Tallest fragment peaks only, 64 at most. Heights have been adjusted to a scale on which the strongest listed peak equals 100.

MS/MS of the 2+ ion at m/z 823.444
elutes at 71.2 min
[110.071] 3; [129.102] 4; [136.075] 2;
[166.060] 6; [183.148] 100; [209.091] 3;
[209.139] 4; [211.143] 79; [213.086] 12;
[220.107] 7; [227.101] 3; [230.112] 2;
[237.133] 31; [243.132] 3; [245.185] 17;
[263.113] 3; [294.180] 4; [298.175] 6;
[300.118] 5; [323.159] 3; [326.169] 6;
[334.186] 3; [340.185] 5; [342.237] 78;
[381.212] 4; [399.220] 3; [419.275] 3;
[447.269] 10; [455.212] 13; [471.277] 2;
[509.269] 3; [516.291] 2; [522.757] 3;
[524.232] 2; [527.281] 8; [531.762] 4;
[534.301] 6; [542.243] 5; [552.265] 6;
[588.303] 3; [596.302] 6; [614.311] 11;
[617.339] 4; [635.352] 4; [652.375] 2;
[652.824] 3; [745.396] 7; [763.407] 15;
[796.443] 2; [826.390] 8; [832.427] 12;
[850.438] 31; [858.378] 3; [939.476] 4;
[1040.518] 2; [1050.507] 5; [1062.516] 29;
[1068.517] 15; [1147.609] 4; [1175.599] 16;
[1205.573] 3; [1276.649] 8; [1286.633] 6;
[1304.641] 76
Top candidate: VHPISTQSPDLEPIL
Reliability: firm, 99%
Molecular formula: C74H120N18O24
Monoisotopic mass: 1644.8723 Da
Bond coverage: 11 of 14
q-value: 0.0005
Protein: Kininogen-1 (KNG1, P01042)
Location: 146-160
Precursor neutral mass: 1644.873 Da
Fragment matches: y2 = 245.185; y3 = 342.237; y4 = 471.277; y7 = 796.443; b2 = 237.133; b3 = 334.186; b4 = 447.269; b5 = 534.301; b6 = 635.352; b7 = 763.407; b8 = 850.438; b10 = 1062.516; b10^2 = 531.762; b11 = 1175.599; b11^2 = 588.303; b12 = 1304.641; b12^2 = 652.824; b5-H2O = 516.291; b6-H2O = 617.339; b7-H2O = 745.396; b8-H2O = 832.427; b10-H2O^2 = 522.757; b12-H2O = 1286.633; a2 = 209.139; a4 = 419.275; a11 = 1147.609; a12 = 1276.649; internal PI-CO = 183.148; internal EP-H2O = 209.091; internal PI = 211.143; internal PD = 213.086; internal EP = 227.101; internal TQ = 230.112; internal LE = 243.132; internal PIS = 298.175; internal SPD = 300.118; internal PDL = 326.169; internal LEP = 340.185; internal PIST = 399.220; internal PDLE = 455.212; internal PISTQ = 527.281; internal PDLEP = 552.265; internal PISTQS = 614.311; immonium H = 110.071

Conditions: Sample source (organism): Homo sapiens. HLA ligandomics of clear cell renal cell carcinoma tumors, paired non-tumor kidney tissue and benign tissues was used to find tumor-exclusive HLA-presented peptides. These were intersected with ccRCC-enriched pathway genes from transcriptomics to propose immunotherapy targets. Sample conditions: material: tumor tissue; clinical group: clear cell renal cell carcinoma; extract: HLA class II peptides (Tü39 and L243 immunoprecipitation). Was there a digestion step? No, the peptides were measured without protease treatment. Acquisition: HCD on LTQ Orbitrap.